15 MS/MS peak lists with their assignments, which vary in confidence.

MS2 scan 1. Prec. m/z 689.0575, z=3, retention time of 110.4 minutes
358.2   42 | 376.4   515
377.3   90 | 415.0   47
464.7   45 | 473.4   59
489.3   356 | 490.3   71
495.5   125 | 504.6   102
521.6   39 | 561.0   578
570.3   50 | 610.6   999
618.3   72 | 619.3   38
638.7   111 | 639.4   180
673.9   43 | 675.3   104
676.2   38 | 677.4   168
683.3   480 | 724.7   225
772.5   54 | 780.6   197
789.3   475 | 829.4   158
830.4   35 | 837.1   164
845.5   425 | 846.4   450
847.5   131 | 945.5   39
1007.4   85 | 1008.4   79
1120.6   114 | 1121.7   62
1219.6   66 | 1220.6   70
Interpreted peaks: 610.6 [b9(2+)] | 561.0 [b8(2+)] | 376.4 [y1] | 683.3 [p-H2O(3+)] | 789.3 [y5] | 846.4 [y6] | 845.5 [b14(2+)] | 489.3 [y2] | 724.7 [b12(2+)] | 829.4 [y6-NH3] | 847.5 [y6+i] | 1120.6 [b8] | 638.7 [b10(2+)] | 675.3 [y4] | 504.6 [b7(2+)] | 377.3 [y1+i] | 1007.4 [b7] | 618.3 [y3] | 490.3 [y2+i] | 1219.6 [b9] | 1121.7 [b8+i] | 473.4 [y7(2+)] | 570.3 [y9-H2O(2+)] | 358.2 [y1-H2O] | 945.5 [y7] | 619.3 [y3+i] | 676.2 [y4+i] | 830.4 [y6-NH3+i]
Rank 1: [+229.1629]-DLSEFSVIVGNGEIK[+229.1629] - near certain, 99%
Formula: C87[13C]8H155N19[15N]2O29; Mass error: -0.1 ppm; Measured neutral mass: 2064.151 Da

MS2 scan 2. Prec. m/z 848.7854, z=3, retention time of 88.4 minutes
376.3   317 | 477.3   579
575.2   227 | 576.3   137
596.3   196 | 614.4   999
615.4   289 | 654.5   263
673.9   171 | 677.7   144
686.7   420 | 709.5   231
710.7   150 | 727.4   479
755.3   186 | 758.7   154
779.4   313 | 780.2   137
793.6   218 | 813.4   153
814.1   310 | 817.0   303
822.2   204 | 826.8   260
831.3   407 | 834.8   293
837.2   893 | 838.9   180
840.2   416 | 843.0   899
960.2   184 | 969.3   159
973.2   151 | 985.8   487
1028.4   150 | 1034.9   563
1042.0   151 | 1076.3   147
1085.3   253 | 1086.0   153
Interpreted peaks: 614.4 [y3] | 843.0 [p-H2O(3+)] | 477.3 [y2] | 1034.9 [b17(2+)] | 727.4 [y4] | 686.7 [b12-H2O(2+) or b5] | 376.3 [y1] | 779.4 [b13-H2O(2+)] | 1085.3 [b18(2+)] | 709.5 [y4-H2O] | 596.3 [y3-H2O] | 1076.3 [b18-H2O(2+)]
Rank 1: [+229.1629]-LGNTAGTENNSTWELIHTK[+229.1629] - near certain, 99%
Formula: C105[13C]8H180N28[15N]2O36; Mass error: -1.6 ppm; Measured neutral mass: 2543.334 Da

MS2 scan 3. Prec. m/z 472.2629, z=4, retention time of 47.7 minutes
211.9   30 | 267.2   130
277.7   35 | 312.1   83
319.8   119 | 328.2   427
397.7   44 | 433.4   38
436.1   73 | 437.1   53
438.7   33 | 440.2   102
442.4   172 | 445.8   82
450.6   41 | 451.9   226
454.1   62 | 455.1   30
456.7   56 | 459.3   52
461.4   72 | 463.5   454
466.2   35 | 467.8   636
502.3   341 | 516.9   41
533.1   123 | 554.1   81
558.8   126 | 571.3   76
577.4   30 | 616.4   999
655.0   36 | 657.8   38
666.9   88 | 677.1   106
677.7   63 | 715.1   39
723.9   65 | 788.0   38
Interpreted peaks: 616.4 [b6(2+)] | 467.8 [p-H2O(4+)] | 328.2 [y5(2+)] | 502.3 [b4(2+)] | 442.4 [y7(2+)] | 558.8 [b5(2+)] | 440.2 [y3] | 666.9 [b7(2+)] | 312.1 [y2] | 554.1 [y4] | 723.9 [b8(2+)] | 788.0 [b9(2+)] | 277.7 [y4(2+)]
Rank 1: [+229.1629]-K[+229.1629]WTELDTNQHR - near certain, 99%
Formula: C77[13C]8H134N22[15N]2O24; Mass error: +0.7 ppm; Measured neutral mass: 1885.022 Da

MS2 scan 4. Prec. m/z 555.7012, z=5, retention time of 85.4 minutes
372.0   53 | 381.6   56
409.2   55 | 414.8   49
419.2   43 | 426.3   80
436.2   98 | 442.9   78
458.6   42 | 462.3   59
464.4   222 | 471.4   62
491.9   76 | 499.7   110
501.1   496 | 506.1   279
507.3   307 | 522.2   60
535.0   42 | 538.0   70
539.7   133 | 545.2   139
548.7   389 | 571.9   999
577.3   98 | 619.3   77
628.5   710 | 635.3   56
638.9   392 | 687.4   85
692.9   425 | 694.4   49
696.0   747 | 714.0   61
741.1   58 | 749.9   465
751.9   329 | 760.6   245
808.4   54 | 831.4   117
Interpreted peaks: 571.9 [b7(2+)] | 696.0 [y11(2+)] | 628.5 [b8(2+)] | 749.9 [b10(2+)] | 692.9 [b9(2+)] | 638.9 [y10(2+)] | 507.3 [b6(2+) or y12(3+)] | 760.6 [y12(2+)] | 464.4 [y11(3+)] | 545.2 [y13(3+)] | 831.4 [b11(2+)] | 436.2 [y7(2+)] | 426.3 [y10(3+)] | 442.9 [b5(2+)] | 471.4 [a2] | 522.2 [y4] | 635.3 [y5] | 409.2 [y3]
Rank 1: [+229.1629]-RLQEQEELENYIEHVLLHRP - near certain, 99%
Formula: C120[13C]4H197N34[15N]O37; Mass error: -0.6 ppm; Measured neutral mass: 2773.470 Da

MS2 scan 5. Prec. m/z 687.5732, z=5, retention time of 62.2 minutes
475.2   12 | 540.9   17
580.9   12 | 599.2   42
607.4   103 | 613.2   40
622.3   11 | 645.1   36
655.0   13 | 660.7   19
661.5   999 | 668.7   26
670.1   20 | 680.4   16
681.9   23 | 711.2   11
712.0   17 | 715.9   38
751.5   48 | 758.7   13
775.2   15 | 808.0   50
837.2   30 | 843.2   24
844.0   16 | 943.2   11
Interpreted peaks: 661.5 [b12(2+)] | 607.4 [y12-H2O(2+) or b17(3+)] | 808.0 [y16(2+)] | 751.5 [y15(2+)] | 715.9 [y14(2+)]
Rank 1: [+229.1629]-GAAAQGQTHTVAVQAQALAAQAAVAAHAVQTHR - very likely, 90%
Formula: C143[13C]4H242N49[15N]O45; Mass error: +0.2 ppm; Measured neutral mass: 3432.830 Da

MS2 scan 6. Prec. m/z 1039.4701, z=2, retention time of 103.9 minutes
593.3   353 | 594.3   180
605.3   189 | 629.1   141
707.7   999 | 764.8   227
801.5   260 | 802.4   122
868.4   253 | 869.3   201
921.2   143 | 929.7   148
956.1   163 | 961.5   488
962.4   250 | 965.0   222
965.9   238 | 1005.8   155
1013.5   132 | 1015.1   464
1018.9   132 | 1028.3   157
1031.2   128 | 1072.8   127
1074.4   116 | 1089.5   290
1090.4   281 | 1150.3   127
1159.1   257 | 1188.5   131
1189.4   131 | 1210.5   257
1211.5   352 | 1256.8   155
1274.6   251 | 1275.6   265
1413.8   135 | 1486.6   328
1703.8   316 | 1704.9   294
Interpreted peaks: 593.3 [b3] | 1210.5 [y10] | 868.4 [b5] | 594.3 [b3+i] | 1031.2 [p-NH3(2+)]
Rank 1: [+229.1629]-FTDFQPFC[+57.0215]C[+57.0215]SETGPR - toss-up, 60%
Measured neutral mass: 2076.926 Da

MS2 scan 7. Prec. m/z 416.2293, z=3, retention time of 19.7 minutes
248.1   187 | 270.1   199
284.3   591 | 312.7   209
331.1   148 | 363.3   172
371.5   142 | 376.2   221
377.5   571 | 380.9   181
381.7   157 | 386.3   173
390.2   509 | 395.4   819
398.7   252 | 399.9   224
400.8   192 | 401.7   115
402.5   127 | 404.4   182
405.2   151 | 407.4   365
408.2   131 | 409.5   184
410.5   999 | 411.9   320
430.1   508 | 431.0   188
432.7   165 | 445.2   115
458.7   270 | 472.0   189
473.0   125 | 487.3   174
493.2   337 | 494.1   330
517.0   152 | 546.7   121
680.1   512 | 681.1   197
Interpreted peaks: 284.3 [b3(2+)] | 377.5 [b5(2+)] | 680.1 [y6] | 430.1 [b2] | 458.7 [b6(2+)] | 312.7 [b4(2+)] | 681.1 [y6+i] | 431.0 [b2+i] | 331.1 [y3]
Rank 1: [+229.1629]-SLHGEYVGR - very likely, 90%
Formula: C52[13C]4H88N15[15N]O16; Mass error: -0.6 ppm; Measured neutral mass: 1245.666 Da

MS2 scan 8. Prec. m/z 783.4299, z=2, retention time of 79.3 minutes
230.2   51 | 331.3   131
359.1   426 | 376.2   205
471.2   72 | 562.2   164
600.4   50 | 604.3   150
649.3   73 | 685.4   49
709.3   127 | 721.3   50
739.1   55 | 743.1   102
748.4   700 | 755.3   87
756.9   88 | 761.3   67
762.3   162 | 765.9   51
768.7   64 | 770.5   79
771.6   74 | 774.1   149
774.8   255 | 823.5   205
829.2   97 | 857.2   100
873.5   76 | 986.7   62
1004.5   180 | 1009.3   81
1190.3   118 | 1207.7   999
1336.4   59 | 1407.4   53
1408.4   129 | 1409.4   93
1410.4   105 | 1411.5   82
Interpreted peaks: 1207.7 [y7] | 359.1 [b1] | 376.2 [y1] | 823.5 [y4] | 1004.5 [b6] | 562.2 [y2] | 604.3 [y7(2+)] | 774.1 [p-H2O(2+)] | 331.3 [a1] | 709.3 [y3] | 1190.3 [b7] | 743.1 [b4] | 857.2 [b5] | 829.2 [a5] | 1009.3 [y5]
Rank 1: [+229.1629]-EPTWNFWK[+229.1629] - near certain, 99%
Formula: C71[13C]8H110N14[15N]2O17; Mass error: +0.5 ppm; Measured neutral mass: 1564.845 Da

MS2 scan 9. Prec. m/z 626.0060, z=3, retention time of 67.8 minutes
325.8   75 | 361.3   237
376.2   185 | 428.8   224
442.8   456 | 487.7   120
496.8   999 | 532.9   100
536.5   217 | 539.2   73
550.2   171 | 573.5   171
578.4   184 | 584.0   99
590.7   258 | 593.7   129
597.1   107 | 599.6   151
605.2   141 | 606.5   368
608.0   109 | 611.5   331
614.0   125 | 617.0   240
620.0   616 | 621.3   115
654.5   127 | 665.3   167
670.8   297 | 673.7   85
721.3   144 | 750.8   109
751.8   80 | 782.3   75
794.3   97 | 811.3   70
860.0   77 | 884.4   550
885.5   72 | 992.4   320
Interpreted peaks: 496.8 [y6(2+)] | 620.0 [p-H2O(3+)] | 884.4 [b6] | 442.8 [b6(2+)] | 606.5 [b9(2+)] | 992.4 [y6] | 670.8 [b10(2+)] | 361.3 [b5(2+)] | 536.5 [y2] | 376.2 [y1] | 578.4 [y7(2+)] | 665.3 [y3] | 721.3 [b5] | 614.0 [y8(2+)] | 750.8 [b11(2+)] | 532.9 [b8-H2O(2+)] | 794.3 [y4] | 325.8 [b4(2+)] | 885.5 [b6+i]
Rank 1: [+229.1629]-LHLGAYPTEEC[+57.0215]K[+229.1629] - near certain, 99%
Formula: C78[13C]8H136N18[15N]2O24S; Mass error: -0.2 ppm; Measured neutral mass: 1874.996 Da

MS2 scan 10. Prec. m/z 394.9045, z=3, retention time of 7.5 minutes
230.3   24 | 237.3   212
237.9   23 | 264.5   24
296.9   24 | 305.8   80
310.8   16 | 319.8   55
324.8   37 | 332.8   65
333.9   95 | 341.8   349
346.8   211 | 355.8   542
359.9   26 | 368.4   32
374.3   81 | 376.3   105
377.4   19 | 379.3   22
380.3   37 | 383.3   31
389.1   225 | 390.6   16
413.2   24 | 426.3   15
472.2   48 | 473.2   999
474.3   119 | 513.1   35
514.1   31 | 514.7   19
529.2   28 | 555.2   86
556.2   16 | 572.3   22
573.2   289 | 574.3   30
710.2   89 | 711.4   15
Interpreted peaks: 473.2 [y2] | 355.8 [b5(2+)] | 573.2 [b4] | 389.1 [p-H2O(3+)] | 237.3 [y2(2+)] | 346.8 [b5-H2O(2+)] | 474.3 [y2+i] | 376.3 [y1] | 710.2 [b5] | 555.2 [b4-H2O] | 305.8 [y3(2+)] | 472.2 [b3] | 574.3 [b4+i] | 377.4 [y1+i] | 711.4 [y4]
Rank 1: [+229.1629]-ANGTHPK[+229.1629] - very likely, 90%
Formula: C46[13C]8H89N13[15N]2O14; Mass error: -0.5 ppm; Measured neutral mass: 1181.692 Da

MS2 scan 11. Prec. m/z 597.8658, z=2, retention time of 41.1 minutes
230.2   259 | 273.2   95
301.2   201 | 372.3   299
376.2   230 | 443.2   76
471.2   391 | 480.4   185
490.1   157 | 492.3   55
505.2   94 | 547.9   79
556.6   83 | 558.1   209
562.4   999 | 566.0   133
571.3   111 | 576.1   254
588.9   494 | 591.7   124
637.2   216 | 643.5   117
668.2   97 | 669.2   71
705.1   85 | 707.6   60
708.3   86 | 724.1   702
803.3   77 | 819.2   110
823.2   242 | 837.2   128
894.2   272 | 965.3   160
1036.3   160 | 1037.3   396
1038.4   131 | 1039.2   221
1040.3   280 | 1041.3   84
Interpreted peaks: 724.1 [y4] | 588.9 [p-H2O(2+)] | 471.2 [b3] | 372.3 [b2] | 894.2 [y6] | 823.2 [y5] | 376.2 [y1] | 637.2 [y3] | 558.1 [b4] | 301.2 [b1] | 490.1 [y2] | 819.2 [b6] | 705.1 [b5] | 443.2 [a3]
Rank 1: [+229.1629]-AAVSFNK[+229.1629] - near certain, 99%
Formula: C49[13C]8H93N11[15N]2O14; Mass error: -0.3 ppm; Measured neutral mass: 1193.717 Da

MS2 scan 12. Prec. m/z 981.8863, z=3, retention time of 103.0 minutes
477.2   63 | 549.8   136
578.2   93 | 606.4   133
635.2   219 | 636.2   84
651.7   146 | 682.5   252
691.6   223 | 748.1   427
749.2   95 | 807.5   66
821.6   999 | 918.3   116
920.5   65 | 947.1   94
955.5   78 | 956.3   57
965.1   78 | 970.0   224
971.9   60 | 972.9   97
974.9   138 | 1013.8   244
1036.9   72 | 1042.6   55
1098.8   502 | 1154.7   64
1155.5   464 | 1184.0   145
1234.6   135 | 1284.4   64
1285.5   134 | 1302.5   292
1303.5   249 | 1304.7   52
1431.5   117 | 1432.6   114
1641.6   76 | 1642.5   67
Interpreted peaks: 821.6 [b12(2+)] | 1098.8 [b18(2+)] | 1155.5 [b19(2+)] | 748.1 [y5 or b11-H2O(2+)] | 1302.5 [y11] | 1303.5 [y11+i] | 1013.8 [b16(2+)] | 635.2 [y4] | 651.7 [y11(2+)] | 1184.0 [b20(2+)] | 549.8 [b7(2+)] | 1285.5 [y11-NH3] | 606.4 [b8(2+)] | 1431.5 [y12] | 918.3 [y7] | 1432.6 [y12+i] | 578.2 [y3] | 636.2 [y4+i] | 1641.6 [b12] | 1036.9 [y18(2+)] | 1642.5 [b12+i] | 920.5 [b14(2+)] | 1284.4 [b22(2+)] | 477.2 [y2]
Rank 1: [+229.1629]-NDHLYILLSTLEPTDAGILGTTK[+229.1629] - near certain, 99%
Formula: C127[13C]8H221N29[15N]2O41; Mass error: +0.0 ppm; Measured neutral mass: 2942.637 Da

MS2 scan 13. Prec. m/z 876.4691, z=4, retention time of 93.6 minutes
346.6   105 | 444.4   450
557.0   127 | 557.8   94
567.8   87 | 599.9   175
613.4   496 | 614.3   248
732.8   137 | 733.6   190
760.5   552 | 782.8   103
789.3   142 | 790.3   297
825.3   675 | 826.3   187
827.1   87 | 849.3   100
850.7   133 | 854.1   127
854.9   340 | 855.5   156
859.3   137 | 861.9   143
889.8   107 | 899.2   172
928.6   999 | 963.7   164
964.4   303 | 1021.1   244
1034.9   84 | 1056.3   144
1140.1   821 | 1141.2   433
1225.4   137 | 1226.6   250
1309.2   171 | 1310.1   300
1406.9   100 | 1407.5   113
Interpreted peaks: 825.3 [b15(2+)] | 760.5 [y19(3+)] | 613.4 [b10(2+)] | 444.4 [b6(2+)] | 854.9 [y13(2+)] | 1226.6 [b23-H2O(2+)] | 963.7 [y15(2+)] | 789.3 [b14(2+) or y4-H2O] | 732.8 [b13(2+)] | 557.0 [b9(2+)] | 889.8 [b16-H2O(2+)] | 346.6 [y3(2+)] | 849.3 [y22(3+)] | 567.8 [y7(2+)] | 1034.9 [b19(2+)]
Rank 1: [+229.1629]-RMPGTDAPGIPAALAFGSQVSDTLLDC[+57.0215]RK[+229.1629] - near certain, 99%
Formula: C146[13C]8H254N40[15N]2O46S2; Mass error: -0.1 ppm; Measured neutral mass: 3501.847 Da

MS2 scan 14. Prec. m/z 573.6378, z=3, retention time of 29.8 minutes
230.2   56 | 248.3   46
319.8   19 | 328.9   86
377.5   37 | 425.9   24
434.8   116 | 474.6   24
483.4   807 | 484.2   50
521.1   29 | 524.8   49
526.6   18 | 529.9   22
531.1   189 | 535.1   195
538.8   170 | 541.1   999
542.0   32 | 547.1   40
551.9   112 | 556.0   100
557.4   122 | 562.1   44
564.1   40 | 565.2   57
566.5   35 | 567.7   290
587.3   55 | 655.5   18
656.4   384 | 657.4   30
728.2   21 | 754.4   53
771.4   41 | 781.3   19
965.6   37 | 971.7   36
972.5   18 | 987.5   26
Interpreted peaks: 541.1 [p-H3PO4(3+)] | 483.4 [y7(2+)] | 656.4 [b4-H3PO4] | 567.7 [p-H2O(3+)] | 434.8 [y6(2+)] | 328.9 [b4-H3PO4(2+)] | 771.4 [y5] | 965.6 [y7] | 566.5 [b9-H3PO4(2+)]
Rank 1: [+229.1629]-RNSS[+79.9663]PPPSPNK[+229.1629] - toss-up, 55%; or [+229.1629]-RNS[+79.9663]SPPPSPNK[+229.1629] - long shot, 35%
The site of the modification is ambiguous.
Measured neutral mass: 1717.892 Da

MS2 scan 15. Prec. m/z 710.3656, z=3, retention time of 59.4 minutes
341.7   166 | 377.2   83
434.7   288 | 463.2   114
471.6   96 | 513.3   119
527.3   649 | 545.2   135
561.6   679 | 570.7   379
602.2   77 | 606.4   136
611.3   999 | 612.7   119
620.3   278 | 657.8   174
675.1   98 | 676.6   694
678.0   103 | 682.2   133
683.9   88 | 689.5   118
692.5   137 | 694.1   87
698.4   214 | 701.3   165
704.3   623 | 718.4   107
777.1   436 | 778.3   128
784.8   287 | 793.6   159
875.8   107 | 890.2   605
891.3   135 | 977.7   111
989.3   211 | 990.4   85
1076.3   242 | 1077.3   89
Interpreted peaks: 611.3 [b10-H2O(2+)] | 676.6 [b11(2+)] | 561.6 [b9-H2O(2+)] | 527.3 [b8(2+)] | 704.3 [p-H2O(3+)] | 890.2 [y7] | 777.1 [y6] | 570.7 [b9(2+)] | 434.7 [b6(2+)] | 784.8 [b13(2+)] | 620.3 [b10(2+)] | 1076.3 [y9] | 989.3 [y8] | 341.7 [b4(2+)] | 545.2 [b3] | 891.3 [y7+i] | 682.2 [b4] | 778.3 [y6+i] | 463.2 [b7(2+)] | 977.7 [b16(2+)] | 875.8 [b15-H2O(2+)] | 1077.3 [y9+i] | 990.4 [y8+i] | 377.2 [b5(2+)]
Rank 1: [+229.1629]-SVEHADGQSVLTDSLWR - near certain, 99%
Formula: C89[13C]4H146N25[15N]O31; Mass error: -0.1 ppm; Measured neutral mass: 2128.075 Da

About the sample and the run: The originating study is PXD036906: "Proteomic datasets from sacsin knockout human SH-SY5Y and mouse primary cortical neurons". The sample analysed here came from Mus musculus. Enzymatic digestion was performed using trypsin. For these spectra the fragmentation method was CID. Low-resolution MS/MS; allow 0.5 m/z on fragment masses.